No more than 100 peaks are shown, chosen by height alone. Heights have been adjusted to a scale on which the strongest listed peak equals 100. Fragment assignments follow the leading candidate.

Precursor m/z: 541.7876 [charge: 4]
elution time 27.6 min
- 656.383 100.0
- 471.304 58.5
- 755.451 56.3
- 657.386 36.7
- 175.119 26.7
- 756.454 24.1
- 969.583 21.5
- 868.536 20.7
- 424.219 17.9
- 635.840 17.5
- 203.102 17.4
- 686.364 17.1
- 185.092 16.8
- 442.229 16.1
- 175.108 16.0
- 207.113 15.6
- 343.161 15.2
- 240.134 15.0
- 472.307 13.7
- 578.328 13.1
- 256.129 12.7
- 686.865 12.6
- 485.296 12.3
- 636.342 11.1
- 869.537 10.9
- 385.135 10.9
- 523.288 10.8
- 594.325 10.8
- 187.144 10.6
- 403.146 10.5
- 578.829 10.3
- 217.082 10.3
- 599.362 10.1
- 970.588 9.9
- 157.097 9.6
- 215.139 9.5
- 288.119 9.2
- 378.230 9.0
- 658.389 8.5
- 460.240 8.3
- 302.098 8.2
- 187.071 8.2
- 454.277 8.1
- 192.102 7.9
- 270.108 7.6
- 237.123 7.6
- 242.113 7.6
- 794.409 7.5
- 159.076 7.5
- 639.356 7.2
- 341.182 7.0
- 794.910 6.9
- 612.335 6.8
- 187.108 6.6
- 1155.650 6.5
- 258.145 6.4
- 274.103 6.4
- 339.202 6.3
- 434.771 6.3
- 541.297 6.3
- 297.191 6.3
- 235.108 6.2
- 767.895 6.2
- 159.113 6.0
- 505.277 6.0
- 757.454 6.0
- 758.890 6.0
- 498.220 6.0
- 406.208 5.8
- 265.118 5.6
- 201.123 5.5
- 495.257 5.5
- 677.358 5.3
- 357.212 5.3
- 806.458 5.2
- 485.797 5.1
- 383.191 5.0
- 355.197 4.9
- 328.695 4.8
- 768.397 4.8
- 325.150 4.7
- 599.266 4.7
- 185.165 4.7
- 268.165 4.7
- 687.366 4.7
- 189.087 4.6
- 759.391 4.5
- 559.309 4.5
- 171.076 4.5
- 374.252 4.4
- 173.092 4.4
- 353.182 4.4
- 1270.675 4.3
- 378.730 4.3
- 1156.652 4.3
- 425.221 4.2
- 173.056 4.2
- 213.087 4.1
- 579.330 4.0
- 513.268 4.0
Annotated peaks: 175.119 y1 +R, 374.252 y3 +AK, 471.304 y4 +P, 599.362 y5 +Q, 656.383 y6 +G, 328.695 y6²⁺, 755.451 y7 +V, 378.230 y7²⁺, 868.536 y8 +L, 434.771 y8²⁺, 969.583 y9 +T, 485.296 y9²⁺, 1155.650 y11 +GE, 578.328 y11²⁺, 1270.675 y12 +D, 635.840 y12²⁺, 686.364 y13²⁺ +T, 767.895 y14²⁺ +Y, 203.102 b2 +TT, 460.240 b5 +ASV, 559.309 b6 +V, 454.277 y4-NH3, 639.356 y6-NH3, 677.358 y13-H2O²⁺, 758.890 y14-H2O²⁺, 794.409 y15-H2O²⁺, 185.092 b2-H2O, 256.129 b3-H2O, 343.161 b4-H2O, 442.229 b5-H2O, 612.335 b7-H2O, 175.108 a2, 157.097 VG internal, 159.076 AS internal, 159.113 SV-CO internal, 173.056 DG internal, 173.092 TA internal, 187.071 GE internal, 187.108 SV internal, 187.144 TL-CO internal, 189.087 TD-CO internal, 207.113 AY-CO internal, 215.139 TL internal, 217.082 TD internal, 235.108 AY internal, 237.123 YT-CO internal, 240.134 ASV-H2O internal, 258.145 ASV internal, 265.118 YT internal, 270.108 GET-H2O internal, 274.103 TDG internal, 288.119 GET internal, 297.191 PAK internal, 302.098 DGE internal, 357.212 ASVV internal, 403.146 TDGE internal, 378.730 y7²⁺+i, 472.307 y4+i, 485.797 y9²⁺+i, 578.829 y11²⁺+i, 579.330 y11²⁺+2i, 636.342 y12²⁺+i, 657.386 y6+i, 658.389 y6+2i, 686.865 y13²⁺+i, 687.366 y13²⁺+2i, 756.454 y7+i, 757.454 y7+2i, 759.391 y14-H2O²⁺+i, 768.397 y14²⁺+i, 794.910 y15-H2O²⁺+i, 869.537 y8+i, 970.588 y9+i, 1156.652 y11+i
Interpretation: TTASVVAYTDGETLVGQPAKR
Probability correct: 99%
Intensity explained: 84%
Backbone bonds with an ion: 15 of 20
Protein: Chaperone protein DnaK (dnaK, B6EKA1)
Measured neutral mass: 2163.121 Da

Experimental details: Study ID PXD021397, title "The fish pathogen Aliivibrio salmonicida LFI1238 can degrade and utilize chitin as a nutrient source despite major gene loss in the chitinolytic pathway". Species: Aliivibrio salmonicida LFI1238. The sample: strain: LFI1238; medium: minimal medium with 1% beta-chitin as sole carbon source; time: mid-exponential phase. Digestion: trypsin. Acquisition: HCD on Q Exactive.